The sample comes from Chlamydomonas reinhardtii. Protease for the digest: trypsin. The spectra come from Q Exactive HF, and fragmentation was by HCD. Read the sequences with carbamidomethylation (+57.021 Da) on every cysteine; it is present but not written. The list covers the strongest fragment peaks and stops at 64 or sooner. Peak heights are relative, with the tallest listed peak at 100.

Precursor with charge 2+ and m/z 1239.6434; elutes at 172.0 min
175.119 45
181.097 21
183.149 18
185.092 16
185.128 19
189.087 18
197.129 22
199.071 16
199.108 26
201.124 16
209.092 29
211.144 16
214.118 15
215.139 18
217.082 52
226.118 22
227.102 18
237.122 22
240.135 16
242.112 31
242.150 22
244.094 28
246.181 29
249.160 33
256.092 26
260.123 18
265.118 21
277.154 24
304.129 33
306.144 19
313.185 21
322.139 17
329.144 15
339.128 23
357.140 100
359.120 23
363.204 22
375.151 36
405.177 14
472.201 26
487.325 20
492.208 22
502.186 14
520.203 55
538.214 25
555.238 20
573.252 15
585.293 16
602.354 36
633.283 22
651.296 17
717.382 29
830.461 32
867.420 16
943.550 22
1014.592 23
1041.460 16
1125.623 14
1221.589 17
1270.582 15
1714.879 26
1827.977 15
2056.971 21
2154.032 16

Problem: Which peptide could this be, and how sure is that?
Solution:
1) DTGTYILGGTDEIQALLDDQIVK | 99%

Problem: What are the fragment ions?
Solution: internal AL at 185.13 | a2 at 189.09 | b2-H2O at 199.07 | b2 at 217.08 | internal TY-CO at 237.12 | internal TGT-H2O at 242.11 | internal IQ at 242.15 | internal DQ at 244.09 | y2 at 246.18 | internal YI-CO at 249.16 | b3-H2O at 256.09 | internal TGT at 260.12 | internal TY at 265.12 | internal YI at 277.15 | internal GTY-H2O at 304.13 | internal IQA at 313.19 | internal GTY at 322.14 | b4-H2O at 357.14 | internal DDQ at 359.12 | b4 at 375.15 | internal LDDQ at 472.20 | y4 at 487.33 | b5-H2O at 520.20 | b5 at 538.21 | y5 at 602.35 | b6-H2O at 633.28 | b6 at 651.30 | y6 at 717.38 | y7 at 830.46 | y8 at 943.55 | y9 at 1014.59 | y10-NH3 at 1125.62 | y16 at 1714.88 | y17 at 1827.98

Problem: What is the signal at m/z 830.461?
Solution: Assignment for m/z 830.461: y7, i.e. the last 7 residues (LDDQIVK), charge 1+.

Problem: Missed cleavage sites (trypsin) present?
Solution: None were missed.

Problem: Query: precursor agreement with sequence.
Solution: The m/z calculates to 1239.6341, so the error is +7.5 ppm.